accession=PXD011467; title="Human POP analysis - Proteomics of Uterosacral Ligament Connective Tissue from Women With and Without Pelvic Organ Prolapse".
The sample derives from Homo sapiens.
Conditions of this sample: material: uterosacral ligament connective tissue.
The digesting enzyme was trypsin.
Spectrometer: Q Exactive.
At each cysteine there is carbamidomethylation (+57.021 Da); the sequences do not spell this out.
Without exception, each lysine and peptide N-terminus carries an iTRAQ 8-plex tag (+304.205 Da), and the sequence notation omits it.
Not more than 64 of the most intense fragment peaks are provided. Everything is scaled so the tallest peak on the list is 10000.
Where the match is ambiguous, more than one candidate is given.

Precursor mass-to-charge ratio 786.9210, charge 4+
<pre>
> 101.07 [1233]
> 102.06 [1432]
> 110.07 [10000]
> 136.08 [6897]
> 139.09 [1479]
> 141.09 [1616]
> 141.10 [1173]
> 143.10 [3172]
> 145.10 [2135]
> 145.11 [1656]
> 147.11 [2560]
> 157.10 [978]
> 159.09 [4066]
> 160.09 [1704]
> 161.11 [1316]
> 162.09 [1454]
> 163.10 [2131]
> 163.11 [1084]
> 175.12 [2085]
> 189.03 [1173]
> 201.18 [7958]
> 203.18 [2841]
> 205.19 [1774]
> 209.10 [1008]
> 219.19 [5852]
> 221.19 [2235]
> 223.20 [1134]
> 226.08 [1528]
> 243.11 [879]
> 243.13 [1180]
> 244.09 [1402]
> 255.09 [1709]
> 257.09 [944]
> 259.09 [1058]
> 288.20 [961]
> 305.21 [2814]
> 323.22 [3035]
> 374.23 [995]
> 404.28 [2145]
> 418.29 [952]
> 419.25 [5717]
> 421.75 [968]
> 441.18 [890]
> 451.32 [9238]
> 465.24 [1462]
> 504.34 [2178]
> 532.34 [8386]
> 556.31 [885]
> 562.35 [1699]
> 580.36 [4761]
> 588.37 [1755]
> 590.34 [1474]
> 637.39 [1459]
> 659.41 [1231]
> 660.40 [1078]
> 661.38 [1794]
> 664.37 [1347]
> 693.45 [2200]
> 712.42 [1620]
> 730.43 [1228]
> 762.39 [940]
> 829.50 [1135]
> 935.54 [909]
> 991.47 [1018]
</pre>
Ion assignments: y1 +K 451.32; y2 +E 580.36; y3 +L 693.45; y5 +NQ 935.54; b1 +N 419.25; b2 +I 532.34; b4 +PT 730.43; b5 +V 829.50; y2-H2O 562.35; b4-H2O 712.42; a2 504.34; NYY internal 441.18; Imm-Q 101.07; Imm-E 102.06; Imm-Y 136.08; cleaved tag 305.21
Candidate: NIPTVNENLENYYLEVNQLEK (0.90)
Calculated mass: 3143.6600 Da; Error: -1.6 ppm; Taxon: Homo sapiens; Residues the ladder does not order: P3-T4, N6-V16, N17-Q18